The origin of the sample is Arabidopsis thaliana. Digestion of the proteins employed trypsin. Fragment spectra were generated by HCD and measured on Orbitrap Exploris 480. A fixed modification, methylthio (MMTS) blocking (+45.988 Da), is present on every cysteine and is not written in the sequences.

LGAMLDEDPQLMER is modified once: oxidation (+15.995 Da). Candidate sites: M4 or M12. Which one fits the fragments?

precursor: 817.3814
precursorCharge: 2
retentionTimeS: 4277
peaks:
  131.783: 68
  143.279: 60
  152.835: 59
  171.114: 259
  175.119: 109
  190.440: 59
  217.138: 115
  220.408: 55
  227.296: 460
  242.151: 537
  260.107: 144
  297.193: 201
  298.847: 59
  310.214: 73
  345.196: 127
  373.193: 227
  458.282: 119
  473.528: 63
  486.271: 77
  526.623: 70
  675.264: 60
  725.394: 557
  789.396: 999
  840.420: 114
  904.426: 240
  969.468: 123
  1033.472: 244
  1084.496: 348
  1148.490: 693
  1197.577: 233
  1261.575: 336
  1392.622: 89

Localized to M12: LGAMLDEDPQLM(ox)ER. Fits M12, not M4: y6 at 789.396, y9 at 1148.490 and y10 at 1261.575.

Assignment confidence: almost certain
Assignments: y6 = 789.40 | y9 = 1148.49 | y6-64 = 725.39 | b3 = 242.15 | y9-64 = 1084.50 | y10 = 1261.58 | b2 = 171.11 | y8 = 1033.47 | y7 = 904.43 | y10-64 = 1197.58 | b4 = 373.19 | internal GAM = 260.11 | a4 = 345.20 | y8-64 = 969.47 | a5 = 458.28 | y7-64 = 840.42 | y1 = 175.12 | y11 = 1392.62 | b5 = 486.27